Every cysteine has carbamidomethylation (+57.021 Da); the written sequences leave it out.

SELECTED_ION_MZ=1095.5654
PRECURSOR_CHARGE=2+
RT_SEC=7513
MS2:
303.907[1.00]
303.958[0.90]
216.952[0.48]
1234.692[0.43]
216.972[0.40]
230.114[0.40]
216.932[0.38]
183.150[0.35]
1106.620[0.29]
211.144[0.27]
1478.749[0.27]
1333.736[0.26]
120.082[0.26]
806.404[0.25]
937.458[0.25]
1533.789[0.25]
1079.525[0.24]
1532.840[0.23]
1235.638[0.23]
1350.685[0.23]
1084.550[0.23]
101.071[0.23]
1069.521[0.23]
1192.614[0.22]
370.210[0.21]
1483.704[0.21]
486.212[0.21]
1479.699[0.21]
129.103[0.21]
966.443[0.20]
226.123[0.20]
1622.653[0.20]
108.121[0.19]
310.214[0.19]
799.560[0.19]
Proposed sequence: TQLQQIQASLLCSMEQALK
Match probability: 90%
Formula: C92H160N26O31S2; Monoisotopic mass: 2189.1184 Da; Bonds covered: 7 of 18; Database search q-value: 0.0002; Source protein: Hexokinase-3 (Hk3, Q3TRM8); Protein's organism: Mus musculus; Neutral mass: 2189.116 Da; Order not fixed by the main ion series: T1-Q2, L3-I6, A8-S9, S13-K19
Assignments:
y7: 806.404
y8: 966.443
y9: 1079.525
y10: 1192.614
y12: 1350.685
y13: 1478.749
b2: 230.114
y1-H2O: 129.103
immonium Q: 101.071

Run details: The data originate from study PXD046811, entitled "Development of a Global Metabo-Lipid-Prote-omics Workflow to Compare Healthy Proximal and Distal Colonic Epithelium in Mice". Taxonomy: Mus musculus. Sample conditions: genotype: wild type; health: healthy. The digesting enzyme was trypsin. Mass spectrometer: Q Exactive HF-X. Fragmentation method: HCD.